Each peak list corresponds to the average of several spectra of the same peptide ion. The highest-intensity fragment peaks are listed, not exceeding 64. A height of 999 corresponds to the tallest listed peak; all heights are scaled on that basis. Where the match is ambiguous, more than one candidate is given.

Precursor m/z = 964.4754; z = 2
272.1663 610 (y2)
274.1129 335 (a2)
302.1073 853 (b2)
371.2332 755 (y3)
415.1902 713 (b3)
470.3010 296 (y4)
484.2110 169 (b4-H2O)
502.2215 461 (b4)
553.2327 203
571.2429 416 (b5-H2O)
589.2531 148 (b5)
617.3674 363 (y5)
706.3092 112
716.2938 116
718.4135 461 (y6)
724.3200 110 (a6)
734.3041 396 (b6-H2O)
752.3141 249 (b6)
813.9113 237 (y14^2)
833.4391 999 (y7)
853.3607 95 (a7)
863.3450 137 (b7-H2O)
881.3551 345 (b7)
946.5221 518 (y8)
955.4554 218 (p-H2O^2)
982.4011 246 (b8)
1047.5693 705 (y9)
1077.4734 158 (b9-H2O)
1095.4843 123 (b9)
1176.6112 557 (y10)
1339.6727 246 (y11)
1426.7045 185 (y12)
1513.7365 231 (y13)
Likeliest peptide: DWLSSYETLDTFVVPR (confidence 99%)
Modifications: none; Explained intensity: 96%; Order not fixed by the main ion series: D1-W2, P15-R16

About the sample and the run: Organism: Zea mays. Fragmentation: CID.